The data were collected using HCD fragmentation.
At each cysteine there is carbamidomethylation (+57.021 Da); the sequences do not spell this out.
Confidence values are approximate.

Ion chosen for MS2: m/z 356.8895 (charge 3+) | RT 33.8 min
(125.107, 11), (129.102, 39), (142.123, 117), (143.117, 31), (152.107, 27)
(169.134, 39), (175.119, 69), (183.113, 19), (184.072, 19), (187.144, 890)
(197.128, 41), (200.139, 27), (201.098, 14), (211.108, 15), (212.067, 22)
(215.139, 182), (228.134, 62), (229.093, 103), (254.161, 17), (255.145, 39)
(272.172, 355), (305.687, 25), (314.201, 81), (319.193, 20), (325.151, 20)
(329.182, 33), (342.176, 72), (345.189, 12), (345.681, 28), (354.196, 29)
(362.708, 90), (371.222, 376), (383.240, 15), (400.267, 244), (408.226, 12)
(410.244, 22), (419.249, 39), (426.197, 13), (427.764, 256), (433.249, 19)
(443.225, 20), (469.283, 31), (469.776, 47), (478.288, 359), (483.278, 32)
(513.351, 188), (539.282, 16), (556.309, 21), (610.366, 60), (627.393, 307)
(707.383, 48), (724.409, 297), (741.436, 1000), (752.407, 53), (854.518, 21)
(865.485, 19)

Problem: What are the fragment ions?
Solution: 175.12 is y1 +R; 272.17 is y2 +P; 400.27 is y3 +K; 513.35 is y4 +L; 627.39 is y5 +N; 314.20 is y5^2; 741.44 is y6 +N; 371.22 is y6^2; 854.52 is y7 +I; 427.76 is y7^2; 478.29 is y8^2 +T; 319.19 is y8^3; 215.14 is b2 +IT; 556.31 is b5 +INN; 254.16 is y2-H2O; 255.15 is y2-NH3; 383.24 is y3-NH3; 610.37 is y5-NH3; 305.69 is y5-NH3^2; 724.41 is y6-NH3; 362.71 is y6-NH3^2; 419.25 is y7-NH3^2; 469.28 is y8-H2O^2; 469.78 is y8-NH3^2; 197.13 is b2-H2O; 539.28 is b5-NH3; 187.14 is a2; 200.14 is internal-IN-CO; 201.10 is internal-NN-CO; 228.13 is internal-IN; 229.09 is internal-NN; 329.18 is internal-TIN; 342.18 is internal-INN; 443.23 is internal-TINN

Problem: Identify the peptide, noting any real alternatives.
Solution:
#1 ITINNLKPR, almost certain